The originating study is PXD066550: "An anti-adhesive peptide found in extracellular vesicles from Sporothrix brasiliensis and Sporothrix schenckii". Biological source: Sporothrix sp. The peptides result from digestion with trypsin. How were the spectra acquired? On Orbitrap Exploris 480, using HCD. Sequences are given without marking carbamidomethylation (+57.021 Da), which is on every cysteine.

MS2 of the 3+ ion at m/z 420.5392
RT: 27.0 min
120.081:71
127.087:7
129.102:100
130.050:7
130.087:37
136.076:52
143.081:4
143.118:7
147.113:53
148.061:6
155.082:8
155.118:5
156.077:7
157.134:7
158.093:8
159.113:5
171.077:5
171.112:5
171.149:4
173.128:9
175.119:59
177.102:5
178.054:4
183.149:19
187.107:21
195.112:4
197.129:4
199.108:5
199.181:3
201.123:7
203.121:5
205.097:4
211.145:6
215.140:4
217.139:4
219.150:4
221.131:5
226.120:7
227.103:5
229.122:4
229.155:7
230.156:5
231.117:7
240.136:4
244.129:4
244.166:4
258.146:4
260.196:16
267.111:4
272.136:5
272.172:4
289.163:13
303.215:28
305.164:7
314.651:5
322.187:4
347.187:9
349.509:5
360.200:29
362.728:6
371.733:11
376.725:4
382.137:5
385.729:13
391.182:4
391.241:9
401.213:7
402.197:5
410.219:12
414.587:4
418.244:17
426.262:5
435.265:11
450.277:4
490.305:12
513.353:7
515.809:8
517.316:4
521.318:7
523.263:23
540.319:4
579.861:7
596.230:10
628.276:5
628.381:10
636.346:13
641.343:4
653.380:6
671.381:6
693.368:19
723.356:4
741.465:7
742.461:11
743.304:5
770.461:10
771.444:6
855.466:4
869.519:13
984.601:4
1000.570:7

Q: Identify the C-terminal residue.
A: Arginine, R.

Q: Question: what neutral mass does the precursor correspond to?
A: (m/z − 1.00728) × 3 = 1258.596 Da.

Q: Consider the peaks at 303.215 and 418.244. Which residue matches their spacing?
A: The separation is 115.029, consistent with aspartate (D) at residue mass 115.027.

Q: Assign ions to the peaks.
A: immonium F at 120.081 | y1-NH3 at 158.093 | y1 at 175.119 | a2 at 187.107 | y2 at 303.215 | int HED at 382.137 | y3-NH3 at 401.213 | y3 at 418.244 | y4 at 517.316 | y8++ at 523.263 | b5 at 596.230 | b6 at 743.304

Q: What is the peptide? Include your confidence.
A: DVHEDFVDKR
Confidence in the match: confident, 99%

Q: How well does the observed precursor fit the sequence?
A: The error is +1.2 ppm, given a calculated m/z of 420.5387.

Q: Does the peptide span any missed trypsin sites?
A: Yes, 1: after K9.